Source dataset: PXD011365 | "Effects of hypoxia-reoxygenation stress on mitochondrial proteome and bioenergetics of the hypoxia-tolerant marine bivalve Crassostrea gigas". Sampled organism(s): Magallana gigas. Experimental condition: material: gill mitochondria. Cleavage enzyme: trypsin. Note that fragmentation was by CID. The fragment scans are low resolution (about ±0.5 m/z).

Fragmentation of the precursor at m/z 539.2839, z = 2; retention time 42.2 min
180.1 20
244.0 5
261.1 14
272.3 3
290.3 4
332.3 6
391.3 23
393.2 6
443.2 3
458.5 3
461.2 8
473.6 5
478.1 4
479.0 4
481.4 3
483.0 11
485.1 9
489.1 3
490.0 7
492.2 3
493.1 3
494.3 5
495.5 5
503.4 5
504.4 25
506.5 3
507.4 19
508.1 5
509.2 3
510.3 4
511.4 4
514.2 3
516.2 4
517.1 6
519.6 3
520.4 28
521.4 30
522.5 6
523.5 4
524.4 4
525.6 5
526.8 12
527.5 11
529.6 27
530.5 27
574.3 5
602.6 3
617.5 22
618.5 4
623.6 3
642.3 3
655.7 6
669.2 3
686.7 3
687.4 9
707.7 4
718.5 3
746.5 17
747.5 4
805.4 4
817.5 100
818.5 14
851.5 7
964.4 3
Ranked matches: {"LM(+15.99)AELLTDR": "confident, 99%"}
Mods: oxidation on M2; Chemical formula: C45H80N12O16S; Mass error: -0.3 ppm; Backbone bonds with an ion: 7 of 8; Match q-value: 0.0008; Precursor neutral mass: 1076.553 Da; Order taken from the database: D8-R9
Ion assignments: [(290.3, "y2"), (391.3, "y3"), (504.4, "y4"), (617.5, "y5"), (746.5, "y6"), (817.5, "y7"), (483.0, "y8++"), (261.1, "b2"), (332.3, "b3"), (461.2, "b4"), (574.3, "b5"), (687.4, "b6"), (272.3, "y2-H2O"), (443.2, "b4-H2O"), (530.5, "precursor-H2O++"), (618.5, "y5 isotope"), (747.5, "y6 isotope"), (818.5, "y7 isotope")]